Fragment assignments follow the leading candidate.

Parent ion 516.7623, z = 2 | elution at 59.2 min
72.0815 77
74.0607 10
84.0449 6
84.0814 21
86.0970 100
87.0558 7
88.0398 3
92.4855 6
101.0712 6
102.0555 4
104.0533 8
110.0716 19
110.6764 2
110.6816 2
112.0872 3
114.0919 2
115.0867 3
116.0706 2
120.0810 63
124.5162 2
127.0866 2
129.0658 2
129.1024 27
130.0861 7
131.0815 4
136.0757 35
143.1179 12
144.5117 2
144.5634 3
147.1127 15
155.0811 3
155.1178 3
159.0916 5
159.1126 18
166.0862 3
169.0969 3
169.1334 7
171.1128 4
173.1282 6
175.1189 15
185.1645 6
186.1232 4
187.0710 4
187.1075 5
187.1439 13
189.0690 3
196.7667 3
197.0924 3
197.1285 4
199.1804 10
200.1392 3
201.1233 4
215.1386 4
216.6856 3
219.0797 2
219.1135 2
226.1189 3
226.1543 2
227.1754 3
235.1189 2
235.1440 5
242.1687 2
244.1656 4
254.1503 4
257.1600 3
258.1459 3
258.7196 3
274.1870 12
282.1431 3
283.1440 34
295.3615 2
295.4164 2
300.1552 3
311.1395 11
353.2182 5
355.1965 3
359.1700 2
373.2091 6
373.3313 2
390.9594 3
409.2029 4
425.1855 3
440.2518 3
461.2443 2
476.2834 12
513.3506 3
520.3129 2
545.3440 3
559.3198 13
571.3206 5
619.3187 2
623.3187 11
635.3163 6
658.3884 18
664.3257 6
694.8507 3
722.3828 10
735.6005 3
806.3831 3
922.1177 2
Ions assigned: immonium V = 72.0815 | immonium T = 74.0607 | immonium L/I = 86.0970 | immonium M = 104.0533 | immonium R-NH3 = 112.0872 | immonium F = 120.0810 | immonium Y = 136.0757 | SL-CO internal = 173.1282 | y1 = 175.1189 | SL internal = 201.1233 | a2 = 283.1440 | b2 = 311.1395 | y4 = 476.2834 | y5-CH4SO = 559.3198 | y5 = 623.3187 | y6-CH4SO = 658.3884 | y6 = 722.3828
Best match: FYVM(+15.99)TSLR, probability 90%
Chemical formula: C47H73N11O13S | Precursor mass error: -0.9 ppm | Share of listed intensity explained: 51% | Bonds covered: 4 of 7 | Source protein: Uncharacterized protein (slc25a1b, A0A8P4GNK8) | Position in protein: 231-238 | Taxon: Dicentrarchus labrax | Observed mass: 1031.510 Da

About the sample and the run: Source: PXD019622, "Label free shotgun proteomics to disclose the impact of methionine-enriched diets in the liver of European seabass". organism=Dicentrarchus labrax. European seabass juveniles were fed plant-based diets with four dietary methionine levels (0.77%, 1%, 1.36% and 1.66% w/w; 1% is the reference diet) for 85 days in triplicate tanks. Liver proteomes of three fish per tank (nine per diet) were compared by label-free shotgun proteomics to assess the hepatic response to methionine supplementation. Conditions of this sample: material: liver; time: 85 days of feeding. Peptides were generated by digestion with trypsin. Mass spectrometer used: Q Exactive.